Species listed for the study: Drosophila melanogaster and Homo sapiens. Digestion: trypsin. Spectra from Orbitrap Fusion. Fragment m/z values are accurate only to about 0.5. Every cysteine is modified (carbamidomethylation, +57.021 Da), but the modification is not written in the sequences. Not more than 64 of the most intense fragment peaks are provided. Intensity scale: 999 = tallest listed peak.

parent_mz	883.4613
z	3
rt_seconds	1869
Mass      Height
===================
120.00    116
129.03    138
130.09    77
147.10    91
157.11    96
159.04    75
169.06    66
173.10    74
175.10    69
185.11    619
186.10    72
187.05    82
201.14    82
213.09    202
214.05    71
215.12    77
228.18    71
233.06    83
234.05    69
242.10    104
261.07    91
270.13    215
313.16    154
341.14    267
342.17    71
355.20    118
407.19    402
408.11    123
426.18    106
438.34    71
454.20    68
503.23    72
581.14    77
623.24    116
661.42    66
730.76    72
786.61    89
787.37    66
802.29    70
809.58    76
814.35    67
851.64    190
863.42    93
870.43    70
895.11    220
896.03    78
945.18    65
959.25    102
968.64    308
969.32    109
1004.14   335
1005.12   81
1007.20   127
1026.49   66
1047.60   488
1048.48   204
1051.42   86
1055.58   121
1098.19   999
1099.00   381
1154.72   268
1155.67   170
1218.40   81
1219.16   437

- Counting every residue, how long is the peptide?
  The peptide is 24 residues long.

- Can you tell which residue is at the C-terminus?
  K = lysine.

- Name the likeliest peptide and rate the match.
  - LVGAITSAFSEIRPPNWSVSEPYK: 99%

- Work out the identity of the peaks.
  y19++: 1098.19
a2+: 185.11
y18++: 1047.60
y3+: 407.19
y17++: 1004.14
y16++: 968.64
y20++: 1154.72
b4+: 341.14
y15++: 895.11
b3+: 270.13
b2+: 213.09
y14++: 851.64
a4+: 313.16
y1-H2O+: 129.03
y3+ 13C: 408.11
y5+: 623.24
imm. F: 120.00
a3+: 242.10
y1+: 147.10
y22++: 1218.40
imm. W: 159.04
b5+: 454.20

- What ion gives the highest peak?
  The ion y19++ accounts for m/z 1098.19: the last 19 residues (TSAFSEIRPPNWSVSEPYK), charge 2+.

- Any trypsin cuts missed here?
  Zero missed sites.

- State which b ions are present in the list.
  b2, b3, b4 and b5.